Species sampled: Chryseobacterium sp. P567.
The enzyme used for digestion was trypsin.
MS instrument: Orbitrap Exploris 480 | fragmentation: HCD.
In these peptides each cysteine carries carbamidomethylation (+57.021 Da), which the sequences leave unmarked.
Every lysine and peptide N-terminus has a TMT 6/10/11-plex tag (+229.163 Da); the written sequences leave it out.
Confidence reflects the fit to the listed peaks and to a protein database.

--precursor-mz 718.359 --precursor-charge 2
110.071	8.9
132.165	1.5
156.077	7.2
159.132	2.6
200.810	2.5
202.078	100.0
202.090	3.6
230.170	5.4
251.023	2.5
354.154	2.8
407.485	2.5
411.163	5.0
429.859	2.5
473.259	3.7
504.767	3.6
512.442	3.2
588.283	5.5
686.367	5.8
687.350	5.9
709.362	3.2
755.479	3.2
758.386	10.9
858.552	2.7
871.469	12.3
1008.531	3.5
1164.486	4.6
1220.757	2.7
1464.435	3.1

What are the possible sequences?
#1 ENDVALHQSGH: 99%

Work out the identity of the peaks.
H immonium at 110.071, y1 at 156.077, cleaved tag at 230.170, y4-NH3 at 411.163, b2 at 473.259, b7++ at 504.767, b3 at 588.283, b4 at 687.350, precursor-H2O++ at 709.362, b5 at 758.386, b6 at 871.469, b7 at 1008.531

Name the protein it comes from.
L-2-hydroxyglutarate oxidase (EU348_05095, A0A411DJQ6, Chryseobacterium indologenes), residues 36 to 46.